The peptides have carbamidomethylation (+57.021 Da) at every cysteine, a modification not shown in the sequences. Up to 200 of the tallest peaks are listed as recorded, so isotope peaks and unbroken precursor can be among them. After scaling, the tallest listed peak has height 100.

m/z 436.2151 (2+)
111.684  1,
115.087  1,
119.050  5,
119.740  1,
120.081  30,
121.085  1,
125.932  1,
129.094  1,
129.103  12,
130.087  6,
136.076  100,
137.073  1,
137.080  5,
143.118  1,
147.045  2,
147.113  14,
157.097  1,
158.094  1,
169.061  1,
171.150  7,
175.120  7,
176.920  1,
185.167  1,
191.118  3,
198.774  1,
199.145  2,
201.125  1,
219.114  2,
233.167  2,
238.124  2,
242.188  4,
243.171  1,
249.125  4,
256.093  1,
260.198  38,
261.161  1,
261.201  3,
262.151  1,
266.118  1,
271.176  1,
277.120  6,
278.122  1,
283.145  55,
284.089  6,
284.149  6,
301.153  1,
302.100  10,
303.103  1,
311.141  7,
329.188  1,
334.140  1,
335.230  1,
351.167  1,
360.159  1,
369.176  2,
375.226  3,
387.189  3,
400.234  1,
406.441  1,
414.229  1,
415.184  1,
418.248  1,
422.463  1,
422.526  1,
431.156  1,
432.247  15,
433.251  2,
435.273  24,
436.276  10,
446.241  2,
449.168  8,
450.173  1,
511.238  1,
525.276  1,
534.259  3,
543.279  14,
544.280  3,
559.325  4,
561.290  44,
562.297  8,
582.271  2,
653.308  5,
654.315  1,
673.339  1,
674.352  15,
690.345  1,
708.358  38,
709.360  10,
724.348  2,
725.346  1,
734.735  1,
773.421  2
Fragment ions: y1 +K (147.113) | y2 +L (260.198) | y3 +D (375.226) | y4 +G (432.247) | y5 +Q[Deamidated] (561.290) | y6 +F (708.358) | b2 +YF (311.141) | y1-H2O (129.103) | y1-NH3 (130.087) | y2-H2O (242.188) | y2-NH3 (243.171) | y5-H2O (543.279) | y6-H2O (690.345) | a2 (283.145) | int(FQ[Deamidated]-CO) (249.125) | int(FQ[Deamidated]) (277.120) | int(Q[Deamidated]GD) (302.100) | int(FQ[Deamidated]G) (334.140) | int(Q[Deamidated]GDL) (415.184) | int(FQ[Deamidated]GD) (449.168) | imm. F (120.081) | imm. Y (136.076) | imm. F iso1 (121.085) | imm. Y iso1 (137.080) | y2 iso1 (261.201) | int(FQ[Deamidated]) iso1 (278.122) | a2 iso1 (284.149) | int(Q[Deamidated]GD) iso1 (303.103) | y4 iso1 (433.251) | int(FQ[Deamidated]GD) iso1 (450.173) | y5-H2O iso1 (544.280) | y5 iso1 (562.297) | y6 iso1 (709.360)
Proposed peptides:
1. YFQ[Deamidated]GDLK	firm
Elemental formula: C41H58N8O13; Calculated monoisotopic mass: 870.4123 Da; Bonds covered: 6 of 6

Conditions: The sample was taken from Homo sapiens. Frag. method: HCD.